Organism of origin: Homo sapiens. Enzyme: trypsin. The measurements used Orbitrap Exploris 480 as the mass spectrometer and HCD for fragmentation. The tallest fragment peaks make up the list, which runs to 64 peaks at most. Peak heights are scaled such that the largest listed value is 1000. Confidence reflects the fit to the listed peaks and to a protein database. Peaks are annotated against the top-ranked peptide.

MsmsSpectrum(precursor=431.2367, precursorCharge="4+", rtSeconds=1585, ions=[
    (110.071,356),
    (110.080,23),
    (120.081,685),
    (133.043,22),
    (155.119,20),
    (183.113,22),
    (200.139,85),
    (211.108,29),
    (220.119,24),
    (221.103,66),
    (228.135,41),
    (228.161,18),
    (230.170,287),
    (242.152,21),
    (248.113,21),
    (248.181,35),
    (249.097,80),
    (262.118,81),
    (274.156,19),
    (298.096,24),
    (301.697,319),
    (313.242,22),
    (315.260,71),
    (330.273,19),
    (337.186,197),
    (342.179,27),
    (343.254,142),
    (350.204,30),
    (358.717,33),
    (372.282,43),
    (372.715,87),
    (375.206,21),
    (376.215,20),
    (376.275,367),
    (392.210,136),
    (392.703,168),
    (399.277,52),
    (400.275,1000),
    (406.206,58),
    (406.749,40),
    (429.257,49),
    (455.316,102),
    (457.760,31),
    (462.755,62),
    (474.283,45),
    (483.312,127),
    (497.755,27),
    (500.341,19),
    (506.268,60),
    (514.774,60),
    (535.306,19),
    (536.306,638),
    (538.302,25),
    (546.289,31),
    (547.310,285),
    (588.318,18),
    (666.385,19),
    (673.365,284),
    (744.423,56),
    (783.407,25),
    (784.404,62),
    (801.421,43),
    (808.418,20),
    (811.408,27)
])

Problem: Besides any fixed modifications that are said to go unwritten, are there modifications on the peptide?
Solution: Yes. To report: a TMT 6/10/11-plex tag on the N-terminus, oxidation on M3, carbamidomethylation on C9 and a TMT 6/10/11-plex tag on K10.

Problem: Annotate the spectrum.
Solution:
| m/z | ion |
|---|---|
| 400.275 | b2 |
| 120.081 | immonium F |
| 536.306 | y2 |
| 376.275 | y1 |
| 110.071 | immonium H |
| 230.170 | whole tag |
| 547.310 | b3 |
| 673.365 | y3 |
| 337.186 | y3^2+ |
| 392.703 | y4-NH3^2+ |
| 343.254 | b1 |
| 483.312 | b3-CH4SO |
| 200.139 | int(NI-CO) |
| 262.118 | int(FN) |
| 315.260 | a1 |
| 784.404 | y4-NH3 |
| 506.268 | y6-NH3^2+ |
| 514.774 | y6^2+ |
| 744.423 | b5-CH4SO |
| 801.421 | y4 |
| 372.282 | a2 |
| 228.135 | int(NI) |
| 457.760 | y5^2+ |
| 783.407 | y4-H2O |
| 298.096 | int(HC[Carbamidomethyl]) |
| 133.043 | immonium C(cam) |
| 242.152 | int(IQ) |
| 808.418 | b5 |
| 588.318 | y7^2+ |

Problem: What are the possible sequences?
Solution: [TMT6plex]-LGM[Oxidation]FNIQHC[Carbamidomethyl]K[TMT6plex] (99%)

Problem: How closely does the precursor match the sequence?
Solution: Against the calculated m/z of 431.2362, the error is +1.1 ppm.